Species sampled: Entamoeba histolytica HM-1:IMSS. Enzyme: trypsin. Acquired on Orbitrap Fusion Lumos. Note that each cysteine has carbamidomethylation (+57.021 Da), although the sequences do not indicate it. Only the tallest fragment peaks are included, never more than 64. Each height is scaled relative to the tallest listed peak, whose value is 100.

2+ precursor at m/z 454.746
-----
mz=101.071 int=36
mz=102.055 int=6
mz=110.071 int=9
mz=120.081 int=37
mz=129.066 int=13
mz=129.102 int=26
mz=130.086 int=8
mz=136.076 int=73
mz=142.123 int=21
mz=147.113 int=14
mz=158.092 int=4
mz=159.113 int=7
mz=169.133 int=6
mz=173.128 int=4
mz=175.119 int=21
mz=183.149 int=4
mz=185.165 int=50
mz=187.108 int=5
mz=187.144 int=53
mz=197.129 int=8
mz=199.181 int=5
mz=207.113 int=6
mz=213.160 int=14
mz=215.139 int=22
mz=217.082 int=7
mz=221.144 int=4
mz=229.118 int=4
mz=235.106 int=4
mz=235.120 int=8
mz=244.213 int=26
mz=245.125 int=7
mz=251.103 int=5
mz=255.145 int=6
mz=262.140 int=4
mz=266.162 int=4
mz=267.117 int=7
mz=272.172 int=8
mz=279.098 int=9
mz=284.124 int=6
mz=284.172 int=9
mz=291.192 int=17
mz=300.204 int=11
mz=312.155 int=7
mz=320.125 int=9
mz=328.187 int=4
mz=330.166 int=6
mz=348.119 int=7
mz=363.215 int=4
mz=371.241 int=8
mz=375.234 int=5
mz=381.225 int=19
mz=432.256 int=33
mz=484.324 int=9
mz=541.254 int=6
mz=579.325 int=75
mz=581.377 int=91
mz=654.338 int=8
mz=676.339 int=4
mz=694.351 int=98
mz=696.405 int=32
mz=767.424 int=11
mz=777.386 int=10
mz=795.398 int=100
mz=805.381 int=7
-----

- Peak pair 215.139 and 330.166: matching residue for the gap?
  Difference 115.027, in line with aspartate (D) (residue mass 115.027).

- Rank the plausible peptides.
  ITDFGLSR
P(correct): 0.98
Could also be: none

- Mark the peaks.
  120.081 imm F, 158.092 y1-NH3, 175.119 y1, 187.144 a2, 197.129 b2-H2O, 215.139 b2, 217.082 TD internal, 245.125 y2-NH3, 312.155 b3-H2O, 320.125 DFG internal, 330.166 b3, 375.234 y3, 432.256 y4, 579.325 y5, 676.339 y6-H2O, 694.351 y6, 777.386 y7-H2O, 795.398 y7
Probable co-eluting peptide: GAYDSVLLCPHK (3+, m/z 453.90): 129.066 b2, 147.113 y1, 284.172 y2, 381.225 y3, 541.254 y4, 654.338 y5, 767.424 y6